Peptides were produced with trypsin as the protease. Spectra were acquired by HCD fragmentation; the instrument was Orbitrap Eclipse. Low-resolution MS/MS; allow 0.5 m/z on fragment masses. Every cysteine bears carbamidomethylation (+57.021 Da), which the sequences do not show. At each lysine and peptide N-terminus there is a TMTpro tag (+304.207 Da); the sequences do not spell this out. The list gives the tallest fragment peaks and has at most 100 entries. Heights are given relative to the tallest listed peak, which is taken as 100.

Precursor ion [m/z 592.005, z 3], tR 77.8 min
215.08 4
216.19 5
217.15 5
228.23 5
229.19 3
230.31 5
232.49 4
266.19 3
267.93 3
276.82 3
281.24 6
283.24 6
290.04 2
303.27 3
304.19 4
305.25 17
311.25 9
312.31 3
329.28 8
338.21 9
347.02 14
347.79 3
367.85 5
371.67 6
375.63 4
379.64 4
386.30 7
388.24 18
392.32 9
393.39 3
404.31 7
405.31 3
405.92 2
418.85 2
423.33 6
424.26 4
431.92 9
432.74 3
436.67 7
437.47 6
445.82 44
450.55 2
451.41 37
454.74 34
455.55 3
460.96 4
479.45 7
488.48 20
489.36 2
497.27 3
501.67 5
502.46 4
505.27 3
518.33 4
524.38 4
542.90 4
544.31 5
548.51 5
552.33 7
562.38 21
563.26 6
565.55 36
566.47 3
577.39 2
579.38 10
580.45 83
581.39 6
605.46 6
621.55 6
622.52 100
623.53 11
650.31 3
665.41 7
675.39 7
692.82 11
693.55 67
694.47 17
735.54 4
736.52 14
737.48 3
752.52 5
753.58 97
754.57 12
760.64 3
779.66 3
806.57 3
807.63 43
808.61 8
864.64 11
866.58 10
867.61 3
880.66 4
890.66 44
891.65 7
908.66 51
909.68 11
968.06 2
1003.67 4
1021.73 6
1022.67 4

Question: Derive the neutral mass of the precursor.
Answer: Multiplying (m/z − 1.00728) by 3 gives a neutral mass of 1772.993 Da.

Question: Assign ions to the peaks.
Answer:
b1: 392.32
b6-H2O²⁺: 445.82
y1: 451.41
b6²⁺: 454.74
b2: 479.45
b3-H2O: 562.38
b3-H2O 13C: 563.26
y2: 565.55
y2 13C: 566.47
b3: 580.45
b3 13C: 581.39
y3: 622.52
y3 13C: 623.53
b4: 693.55
b4 13C: 694.47
y4-NH3: 736.52
y4-NH3 13C: 737.48
y4: 753.58
y4 13C: 754.57
b5: 807.63
b5 13C: 808.61
y5: 866.58
y5 13C: 867.61
b6-H2O: 890.66
b6-H2O 13C: 891.65
b6: 908.66
b6 13C: 909.68
b7: 1021.73
b7 13C: 1022.67

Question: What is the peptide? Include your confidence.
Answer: SSTINTIMGNK
Assignment confidence: high
Next best: none

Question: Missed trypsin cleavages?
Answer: Missed cleavages: none.

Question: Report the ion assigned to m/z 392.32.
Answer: It is b1 at m/z 392.32: the first residue (S), charge 1+.

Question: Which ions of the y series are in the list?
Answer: y1, y2, y3, y4 and y5.